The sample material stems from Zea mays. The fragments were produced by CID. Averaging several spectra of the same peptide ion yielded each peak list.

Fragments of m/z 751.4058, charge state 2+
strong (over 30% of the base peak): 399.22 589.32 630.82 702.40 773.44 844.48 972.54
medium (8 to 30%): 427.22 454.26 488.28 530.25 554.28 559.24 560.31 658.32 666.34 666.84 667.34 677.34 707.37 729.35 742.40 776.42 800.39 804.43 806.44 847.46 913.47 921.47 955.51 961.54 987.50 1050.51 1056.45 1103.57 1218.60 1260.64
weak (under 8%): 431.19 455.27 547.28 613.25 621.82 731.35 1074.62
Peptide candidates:
1) AVLDMQAALTAIER (prob. 0.99)
Calculated mass: 1500.7970 Da
Explained intensity: 61%
Order not fixed by the main ion series: A1-V2, A11-R14
Assignments: 399.22 (b4), 488.28 (y4), 530.25 (b5), 589.32 (y5), 658.32 (b6), 666.34 (y12(2+)), 666.84 (y12(2+) iso1), 667.34 (y12(2+) iso2), 702.40 (y6), 729.35 (b7), 742.40 (parent-H2O(2+)), 773.44 (y7), 800.39 (b8), 844.48 (y8), 913.47 (b9), 955.51 (y9-NH3), 972.54 (y9), 1103.57 (y10), 1218.60 (y11)